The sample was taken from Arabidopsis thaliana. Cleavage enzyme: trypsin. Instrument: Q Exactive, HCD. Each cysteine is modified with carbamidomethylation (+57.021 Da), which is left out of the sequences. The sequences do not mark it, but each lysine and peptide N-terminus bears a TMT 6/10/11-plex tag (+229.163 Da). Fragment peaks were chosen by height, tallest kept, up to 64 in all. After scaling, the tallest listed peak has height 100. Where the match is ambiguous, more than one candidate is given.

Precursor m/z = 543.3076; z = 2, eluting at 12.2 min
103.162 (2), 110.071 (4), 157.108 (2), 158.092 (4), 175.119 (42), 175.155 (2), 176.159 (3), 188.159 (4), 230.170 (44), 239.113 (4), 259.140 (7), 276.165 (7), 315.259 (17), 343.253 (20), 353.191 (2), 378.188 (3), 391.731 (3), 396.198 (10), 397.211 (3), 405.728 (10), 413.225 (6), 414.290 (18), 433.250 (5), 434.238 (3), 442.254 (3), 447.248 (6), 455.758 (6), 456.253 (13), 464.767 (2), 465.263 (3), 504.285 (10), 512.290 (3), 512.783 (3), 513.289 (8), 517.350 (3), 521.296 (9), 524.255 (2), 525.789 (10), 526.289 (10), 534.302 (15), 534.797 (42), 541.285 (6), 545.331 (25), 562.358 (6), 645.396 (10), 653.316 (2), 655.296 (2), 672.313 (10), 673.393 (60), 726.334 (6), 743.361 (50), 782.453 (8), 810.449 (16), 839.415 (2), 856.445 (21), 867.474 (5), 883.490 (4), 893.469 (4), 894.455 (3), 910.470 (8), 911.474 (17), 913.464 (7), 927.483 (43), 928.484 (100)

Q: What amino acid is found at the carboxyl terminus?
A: R (arginine).

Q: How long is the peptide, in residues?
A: 7 residues in total.

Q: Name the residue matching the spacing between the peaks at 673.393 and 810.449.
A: With a residue mass of 137.059, histidine (H) matches the gap of 137.056.

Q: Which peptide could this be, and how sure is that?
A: IAMQHTR
Posterior probability: 99%
Alternative assignments: -

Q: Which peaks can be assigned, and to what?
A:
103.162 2 ?
110.071 4 immonium H
157.108 2 y1-H2O
158.092 4 y1-NH3
175.119 42 y1
175.155 2 ?
176.159 3 ?
188.159 4 ?
230.170 44 cleaved tag
239.113 4 internal HT
259.140 7 y2-NH3
276.165 7 y2
315.259 17 a1
343.253 20 b1
353.191 2 ?
378.188 3 ?
391.731 3 ?
396.198 10 y3-NH3
397.211 3 b5-NH3++
405.728 10 b5++
413.225 6 y3
414.290 18 b2
433.250 5 ?
434.238 3 ?
442.254 3 ?
447.248 6 b6-H2O++
455.758 6 ?
456.253 13 b6++
464.767 2 ?
465.263 3 ?
504.285 10 ?
512.290 3 ?
512.783 3 ?
513.289 8 ?
517.350 3 ?
521.296 9 ?
524.255 2 y4-NH3
525.789 10 ?
526.289 10 ?
534.302 15 precursor-H2O++
534.797 42 precursor-NH3++
541.285 6 y4
545.331 25 b3
562.358 6 ?
645.396 10 a4
653.316 2 ?
655.296 2 y5-NH3
672.313 10 ?
673.393 60 b4
726.334 6 y6-NH3
743.361 50 y6
782.453 8 a5
810.449 16 b5
839.415 2 ?
856.445 21 ?
867.474 5 ?
883.490 4 ?
893.469 4 ?
894.455 3 ?
910.470 8 ?
911.474 17 ?
913.464 7 ?
927.483 43 ?
928.484 100 ?